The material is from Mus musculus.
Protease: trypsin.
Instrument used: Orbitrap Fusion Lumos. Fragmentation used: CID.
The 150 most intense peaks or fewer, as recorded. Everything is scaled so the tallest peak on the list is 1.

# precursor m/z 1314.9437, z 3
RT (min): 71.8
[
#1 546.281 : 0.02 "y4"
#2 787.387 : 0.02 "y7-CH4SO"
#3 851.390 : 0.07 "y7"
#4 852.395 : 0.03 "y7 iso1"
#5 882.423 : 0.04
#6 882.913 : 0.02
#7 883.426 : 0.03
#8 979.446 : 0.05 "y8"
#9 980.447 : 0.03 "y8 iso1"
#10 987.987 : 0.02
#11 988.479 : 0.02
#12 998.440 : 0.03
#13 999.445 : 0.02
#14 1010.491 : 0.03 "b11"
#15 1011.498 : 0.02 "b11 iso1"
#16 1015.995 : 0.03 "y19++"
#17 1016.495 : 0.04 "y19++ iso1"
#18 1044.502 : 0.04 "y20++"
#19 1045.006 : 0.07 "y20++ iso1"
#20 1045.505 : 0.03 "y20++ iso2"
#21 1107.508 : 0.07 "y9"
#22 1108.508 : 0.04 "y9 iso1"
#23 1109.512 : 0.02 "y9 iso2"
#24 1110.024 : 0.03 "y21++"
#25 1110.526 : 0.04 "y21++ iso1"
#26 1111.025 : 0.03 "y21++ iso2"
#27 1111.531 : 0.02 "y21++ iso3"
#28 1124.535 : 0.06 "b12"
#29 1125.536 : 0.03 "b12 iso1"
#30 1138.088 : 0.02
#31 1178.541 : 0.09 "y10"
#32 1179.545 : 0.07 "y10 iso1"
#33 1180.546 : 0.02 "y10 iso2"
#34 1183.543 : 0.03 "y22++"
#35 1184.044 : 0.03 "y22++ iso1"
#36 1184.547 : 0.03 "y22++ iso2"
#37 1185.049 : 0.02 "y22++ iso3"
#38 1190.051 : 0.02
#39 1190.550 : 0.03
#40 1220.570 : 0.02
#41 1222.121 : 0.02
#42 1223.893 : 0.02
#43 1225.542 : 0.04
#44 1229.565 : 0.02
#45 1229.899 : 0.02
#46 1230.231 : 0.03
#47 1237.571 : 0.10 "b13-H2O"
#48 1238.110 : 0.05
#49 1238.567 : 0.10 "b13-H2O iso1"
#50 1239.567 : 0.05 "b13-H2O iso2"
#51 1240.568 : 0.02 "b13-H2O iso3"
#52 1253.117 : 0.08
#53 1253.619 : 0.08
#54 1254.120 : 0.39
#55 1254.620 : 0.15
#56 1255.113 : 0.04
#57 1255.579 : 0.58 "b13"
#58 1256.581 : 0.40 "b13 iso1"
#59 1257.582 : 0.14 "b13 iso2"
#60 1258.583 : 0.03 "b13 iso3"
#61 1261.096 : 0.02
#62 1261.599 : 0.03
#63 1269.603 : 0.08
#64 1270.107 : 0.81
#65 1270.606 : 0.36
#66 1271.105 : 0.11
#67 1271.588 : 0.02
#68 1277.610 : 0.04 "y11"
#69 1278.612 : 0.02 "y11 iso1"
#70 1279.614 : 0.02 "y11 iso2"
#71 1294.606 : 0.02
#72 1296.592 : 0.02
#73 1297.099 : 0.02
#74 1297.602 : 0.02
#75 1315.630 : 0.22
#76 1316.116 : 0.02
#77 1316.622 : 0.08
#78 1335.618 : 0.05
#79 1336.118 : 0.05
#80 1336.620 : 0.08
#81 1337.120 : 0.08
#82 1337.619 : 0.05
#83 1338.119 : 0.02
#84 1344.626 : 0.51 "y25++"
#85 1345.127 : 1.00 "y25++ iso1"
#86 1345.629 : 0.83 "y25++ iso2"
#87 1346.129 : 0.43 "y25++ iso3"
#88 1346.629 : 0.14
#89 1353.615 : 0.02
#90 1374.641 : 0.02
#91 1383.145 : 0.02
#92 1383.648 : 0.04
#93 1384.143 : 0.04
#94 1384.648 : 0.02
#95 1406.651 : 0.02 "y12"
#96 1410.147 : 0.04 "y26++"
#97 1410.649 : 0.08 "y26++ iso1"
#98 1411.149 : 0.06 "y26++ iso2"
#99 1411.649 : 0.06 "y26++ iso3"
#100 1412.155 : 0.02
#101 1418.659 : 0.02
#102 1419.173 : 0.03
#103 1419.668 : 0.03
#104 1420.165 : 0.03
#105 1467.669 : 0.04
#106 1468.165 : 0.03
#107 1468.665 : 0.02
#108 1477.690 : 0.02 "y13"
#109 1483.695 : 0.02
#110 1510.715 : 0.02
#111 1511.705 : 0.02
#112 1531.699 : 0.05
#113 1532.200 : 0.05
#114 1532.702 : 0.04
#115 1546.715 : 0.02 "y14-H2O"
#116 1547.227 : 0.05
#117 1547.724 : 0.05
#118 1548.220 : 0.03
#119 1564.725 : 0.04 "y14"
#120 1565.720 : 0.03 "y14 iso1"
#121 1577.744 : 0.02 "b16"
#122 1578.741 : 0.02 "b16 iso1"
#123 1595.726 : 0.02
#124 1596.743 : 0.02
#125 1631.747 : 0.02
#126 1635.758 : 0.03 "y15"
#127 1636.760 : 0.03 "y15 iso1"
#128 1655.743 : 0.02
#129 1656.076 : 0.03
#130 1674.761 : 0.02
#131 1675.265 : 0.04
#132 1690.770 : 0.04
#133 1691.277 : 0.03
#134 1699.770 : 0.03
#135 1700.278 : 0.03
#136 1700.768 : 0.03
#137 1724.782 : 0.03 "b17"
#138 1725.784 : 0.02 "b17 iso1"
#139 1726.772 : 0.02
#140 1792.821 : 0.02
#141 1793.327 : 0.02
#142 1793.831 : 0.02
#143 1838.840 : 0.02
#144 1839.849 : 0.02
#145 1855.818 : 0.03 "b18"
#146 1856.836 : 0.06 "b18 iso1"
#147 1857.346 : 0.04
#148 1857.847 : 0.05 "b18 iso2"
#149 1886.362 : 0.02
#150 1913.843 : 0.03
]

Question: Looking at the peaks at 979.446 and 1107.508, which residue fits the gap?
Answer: For a gap of 128.062, the match is glutamine (Q), with residue mass 128.059.

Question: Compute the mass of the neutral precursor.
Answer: Taking the proton mass 1.00728 off the m/z and then multiplying by 3 gives 3941.809 Da.

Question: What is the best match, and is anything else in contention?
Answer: VSAPPGSSAQQNMPPQM(ox)MGGPIQASAEVAQQGTM(ox)WQGR
Confidence: 0.85
Could also be: VSAPPGSSAQQNMPPQMM(ox)GGPIQASAEVAQQGTM(ox)WQGR [0.10]